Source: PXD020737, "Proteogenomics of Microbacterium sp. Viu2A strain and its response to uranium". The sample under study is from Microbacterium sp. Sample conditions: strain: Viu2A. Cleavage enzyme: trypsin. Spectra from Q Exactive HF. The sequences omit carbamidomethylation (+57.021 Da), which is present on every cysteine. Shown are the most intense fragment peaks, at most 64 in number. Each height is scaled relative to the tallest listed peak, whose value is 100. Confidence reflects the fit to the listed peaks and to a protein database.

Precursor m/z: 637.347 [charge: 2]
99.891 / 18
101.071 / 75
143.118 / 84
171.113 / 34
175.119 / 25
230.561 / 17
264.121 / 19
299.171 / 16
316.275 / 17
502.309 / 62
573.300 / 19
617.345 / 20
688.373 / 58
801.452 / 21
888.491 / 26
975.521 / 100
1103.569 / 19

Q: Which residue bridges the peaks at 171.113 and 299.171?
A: Subtraction gives 128.058, which matches the residue mass of glutamine (Q) (128.059).

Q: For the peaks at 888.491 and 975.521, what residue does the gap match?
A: With a residue mass of 87.032, serine (S) matches the gap of 87.030.

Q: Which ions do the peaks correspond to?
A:
975.521	y10
143.118	a2
101.071	Q immonium
502.309	y5
688.373	y7
171.113	b2
888.491	y9
175.119	y1
801.452	y8
299.171	b3

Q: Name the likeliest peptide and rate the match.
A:
1) AVQSSLADAGAKR, probability 99%